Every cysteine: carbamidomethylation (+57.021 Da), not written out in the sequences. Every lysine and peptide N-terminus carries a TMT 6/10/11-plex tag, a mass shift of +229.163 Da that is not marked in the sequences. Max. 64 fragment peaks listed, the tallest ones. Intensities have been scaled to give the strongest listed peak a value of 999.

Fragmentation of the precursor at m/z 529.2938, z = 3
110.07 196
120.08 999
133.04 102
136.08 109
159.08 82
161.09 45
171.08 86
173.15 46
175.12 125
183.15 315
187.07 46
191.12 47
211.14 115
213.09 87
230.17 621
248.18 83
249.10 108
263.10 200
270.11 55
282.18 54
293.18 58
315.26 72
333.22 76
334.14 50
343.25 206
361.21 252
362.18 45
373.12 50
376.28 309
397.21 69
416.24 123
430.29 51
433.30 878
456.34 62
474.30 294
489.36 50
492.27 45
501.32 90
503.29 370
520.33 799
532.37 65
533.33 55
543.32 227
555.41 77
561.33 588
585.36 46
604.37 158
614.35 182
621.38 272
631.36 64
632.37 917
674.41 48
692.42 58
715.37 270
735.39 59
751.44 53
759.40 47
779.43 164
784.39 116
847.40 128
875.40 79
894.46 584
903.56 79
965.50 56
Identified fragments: 376.28 [y_1+], 433.30 [y_2+], 520.33 [y_3+], 621.38 [y_4+], 692.42 [y_5+], 361.21 [b_1+], 474.30 [b_2+], 561.33 [b_3+], 632.37 [b_4+], 779.43 [b_5+], 894.46 [b_6+], 965.50 [b_7+], 674.41 [y_5-H2O+], 543.32 [b_3-H2O+], 614.35 [b_4-H2O+], 333.22 [a_1+], 533.33 [a_3+], 604.37 [a_4+], 751.44 [a_5+], 159.08 [SA internal], 187.07 [N[Deamidated]A internal], 263.10 [FN[Deamidated] internal], 334.14 [AFN[Deamidated] internal], 120.08 [imm F], 230.17 [whole tag]
Plausible peptides:
1. MLSAFN[Deamidated]ATSGK: 99%
Chemical formula: C64[13C]8H118N14[15N]2O21S
Mass error: +0.5 ppm
Backbone bonds with an ion: 10 of 10
Source protein: Protein FAM234B (Fam234b, Q8BYI8)
Protein positions: 234-244
Species: Mus musculus
Stretches of unproven order: none

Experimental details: organism=Mus musculus.